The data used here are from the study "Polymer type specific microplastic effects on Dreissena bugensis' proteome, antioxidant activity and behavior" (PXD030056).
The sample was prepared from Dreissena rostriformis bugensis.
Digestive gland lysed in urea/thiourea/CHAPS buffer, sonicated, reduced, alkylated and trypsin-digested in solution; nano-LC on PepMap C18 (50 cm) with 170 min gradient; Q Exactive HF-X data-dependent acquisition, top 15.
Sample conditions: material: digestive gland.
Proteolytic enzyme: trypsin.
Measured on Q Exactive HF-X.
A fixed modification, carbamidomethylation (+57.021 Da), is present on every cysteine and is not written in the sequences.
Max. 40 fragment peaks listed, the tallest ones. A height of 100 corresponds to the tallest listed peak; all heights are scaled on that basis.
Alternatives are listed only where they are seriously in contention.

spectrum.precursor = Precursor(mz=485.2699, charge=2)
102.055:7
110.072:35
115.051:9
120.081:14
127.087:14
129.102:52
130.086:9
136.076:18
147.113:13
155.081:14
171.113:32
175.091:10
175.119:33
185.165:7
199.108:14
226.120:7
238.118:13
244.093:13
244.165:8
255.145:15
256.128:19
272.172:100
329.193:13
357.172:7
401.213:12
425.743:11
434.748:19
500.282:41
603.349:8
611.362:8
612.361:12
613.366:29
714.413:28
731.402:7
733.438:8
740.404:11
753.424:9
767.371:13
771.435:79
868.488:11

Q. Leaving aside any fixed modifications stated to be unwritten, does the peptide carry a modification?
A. Negative.

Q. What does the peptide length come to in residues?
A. 9 residues long.

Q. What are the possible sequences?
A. TPGTIVEPR
Conf.: 0.99

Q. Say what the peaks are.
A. 102.06 -> imm. E, 127.09 -> int. PG-CO, 155.08 -> int. PG, 171.11 -> a2, 175.12 -> y1, 199.11 -> b2, 238.12 -> b3-H2O, 255.15 -> y2-NH3, 256.13 -> b3, 272.17 -> y2, 357.17 -> b4, 401.21 -> y3, 425.74 -> y8-H2O²⁺, 434.75 -> y8²⁺, 500.28 -> y4, 613.37 -> y5, 714.41 -> y6, 753.42 -> y7-H2O, 771.44 -> y7, 868.49 -> y8

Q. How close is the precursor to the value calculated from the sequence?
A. Taking 485.2718 as the calculated m/z, the error equals -4.0 ppm.